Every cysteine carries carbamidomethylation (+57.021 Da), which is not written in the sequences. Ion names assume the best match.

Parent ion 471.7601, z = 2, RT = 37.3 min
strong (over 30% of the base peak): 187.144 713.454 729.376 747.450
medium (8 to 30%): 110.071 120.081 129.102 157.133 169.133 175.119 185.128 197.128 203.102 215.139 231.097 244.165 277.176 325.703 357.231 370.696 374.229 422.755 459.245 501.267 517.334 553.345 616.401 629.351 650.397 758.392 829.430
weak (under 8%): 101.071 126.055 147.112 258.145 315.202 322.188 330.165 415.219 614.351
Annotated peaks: 175.119 -> y1 +R; 322.188 -> y2 +F; 459.245 -> y3 +H; 629.351 -> y5 +GL; 758.392 -> y6 +E; 829.430 -> y7 +A; 415.219 -> y7(2+); 185.128 -> b2 +LA; 370.696 -> y6-H2O(2+); 157.133 -> a2; 110.071 -> immonium H; 120.081 -> immonium F
Best match: LAEGLHFR
Reliability: high, 99%
Elemental formula: C43H67N13O11 | Calculated mass: 941.5083 Da | Mass error: -2.8 ppm | Matched intensity: 22% | Bond coverage: 6 of 7 | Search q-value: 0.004 | Species: Homo sapiens | Observed mass: 941.506 Da | Cleavage: one end was not made by the enzyme

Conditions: Derived from Homo sapiens. Experimental condition: material: retinal pigment epithelium, organelle-enriched fraction; clinical group: early AMD (Minnesota Grading System stage 2). Digestion of the proteins employed trypsin. Analysis was carried out on Orbitrap Fusion Lumos.